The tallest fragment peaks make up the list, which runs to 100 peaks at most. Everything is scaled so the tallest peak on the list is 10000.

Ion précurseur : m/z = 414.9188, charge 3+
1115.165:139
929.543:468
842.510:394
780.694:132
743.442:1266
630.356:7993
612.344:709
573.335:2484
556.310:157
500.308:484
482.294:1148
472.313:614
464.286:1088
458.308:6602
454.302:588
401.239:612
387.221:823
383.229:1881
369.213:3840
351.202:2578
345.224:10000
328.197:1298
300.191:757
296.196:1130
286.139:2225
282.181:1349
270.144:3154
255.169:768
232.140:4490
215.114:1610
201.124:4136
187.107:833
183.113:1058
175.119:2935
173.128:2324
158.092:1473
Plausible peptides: {"ISLSVLGDILGR": "99%"}
Mods: none
Elemental formula: C55H99N15O17
Theoretical neutral mass: 1241.7343 Da
Precursor error: +0.2 ppm
Intensity explained: 83%
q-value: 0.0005
Measured neutral mass: 1241.735 Da
Assigned peaks: y1-NH3 158.092; a2 173.128; y1 175.119; b2-H2O 183.113; internal-SV 187.107; b2 201.124; y2-NH3 215.114; y2 232.140; internal-LSV-H2O 282.181; internal-LGD 286.139; b3-H2O 296.196; internal-LSV 300.191; y3-NH3 328.197; y3 345.224; b4-H2O 383.229; internal-SLSV 387.221; b4 401.239; y4 458.308; a5 472.313; b5-H2O 482.294; b5 500.308; y5-NH3 556.310; y5 573.335; y6-H2O 612.344; y6 630.356; y7 743.442; y8 842.510; y9 929.543

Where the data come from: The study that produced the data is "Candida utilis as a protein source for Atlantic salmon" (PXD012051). Material from Salmo salar was analysed. The sample: material: blood plasma. Digestion protease: trypsin. Tandem mass spectra were obtained on Q Exactive.